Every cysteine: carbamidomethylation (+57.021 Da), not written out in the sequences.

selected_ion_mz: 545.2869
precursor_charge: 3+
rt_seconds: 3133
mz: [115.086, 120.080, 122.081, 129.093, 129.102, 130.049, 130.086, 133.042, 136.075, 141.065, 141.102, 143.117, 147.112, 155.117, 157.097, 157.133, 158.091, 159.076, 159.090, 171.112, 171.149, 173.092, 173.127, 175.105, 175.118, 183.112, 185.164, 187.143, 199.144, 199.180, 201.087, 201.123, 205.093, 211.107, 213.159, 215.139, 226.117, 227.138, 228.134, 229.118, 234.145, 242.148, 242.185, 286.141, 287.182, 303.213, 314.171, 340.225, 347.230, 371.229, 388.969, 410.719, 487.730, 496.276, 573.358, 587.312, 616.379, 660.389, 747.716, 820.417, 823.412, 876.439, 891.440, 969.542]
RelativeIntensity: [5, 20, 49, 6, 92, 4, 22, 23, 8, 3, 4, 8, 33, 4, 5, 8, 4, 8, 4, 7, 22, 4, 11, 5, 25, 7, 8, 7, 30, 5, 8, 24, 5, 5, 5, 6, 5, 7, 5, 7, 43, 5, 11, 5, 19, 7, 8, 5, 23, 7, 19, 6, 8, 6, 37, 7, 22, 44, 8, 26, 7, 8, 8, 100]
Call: LKEVQDTCSP[+15.9949]IISK
Probability: 0.75
Assignments: 147.112 (y1), 234.145 (y2), 347.230 (y3), 573.358 (y5), 287.182 (y5 2+), 660.389 (y6), 820.417 (y7), 410.719 (y7 2+), 242.185 (b2), 371.229 (b3), 487.730 (b8 2+), 129.102 (y1-H2O), 130.086 (y1-NH3), 227.138 (b4-NH3 2+), 314.171 (internal-SP[+15.9949]I), 133.042 (immonium C(cam))

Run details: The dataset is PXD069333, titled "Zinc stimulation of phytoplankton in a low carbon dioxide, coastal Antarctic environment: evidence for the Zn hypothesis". Shipboard incubation experiments with natural coastal Antarctic phytoplankton communities tested whether zinc, iron and vitamin B12 limit growth. Seawater was amended with iron, zinc, B12, combinations, or the iron chelator desferrioxamine B, and the biomass was analysed by metaproteomics to detect zinc and iron stress proteins. The sample: organism: marine phytoplankton community (marine metagenome); material: seawater particulate biomass on GFF filter; setting: coastal Antarctic surface ocean, shipboard incubation. Protease for the digest: trypsin. Source instrument: Orbitrap Fusion.